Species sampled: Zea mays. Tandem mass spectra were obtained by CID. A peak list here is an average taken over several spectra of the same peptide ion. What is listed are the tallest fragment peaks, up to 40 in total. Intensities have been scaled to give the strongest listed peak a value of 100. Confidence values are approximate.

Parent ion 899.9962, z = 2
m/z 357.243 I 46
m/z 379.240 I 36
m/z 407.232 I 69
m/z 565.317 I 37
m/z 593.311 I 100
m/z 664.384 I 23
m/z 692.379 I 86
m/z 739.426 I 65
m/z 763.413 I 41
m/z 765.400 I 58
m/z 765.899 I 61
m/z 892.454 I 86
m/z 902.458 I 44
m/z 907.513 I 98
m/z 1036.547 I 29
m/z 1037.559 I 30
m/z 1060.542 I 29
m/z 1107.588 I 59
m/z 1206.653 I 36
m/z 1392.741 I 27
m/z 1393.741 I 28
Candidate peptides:
1. GVLHWVAEPAPGVEPLK (prob. 99%)
PTMs: none
Explained intensity: 96%
Labelled peaks: 357.243 is y3 | 739.426 is y7 | 907.513 is y9 | 1036.547 is y10 | 1107.588 is y11 | 1206.653 is y12 | 1392.741 is y13 | 765.400 is y14^2 | 407.232 is b4 | 593.311 is b5 | 692.379 is b6 | 763.413 is b7 | 892.454 is b8 | 1060.542 is b10 | 379.240 is a4 | 565.317 is a5 | 664.384 is a6 | 765.899 is y14^2 13C | 1037.559 is y10 13C | 1393.741 is y13 13C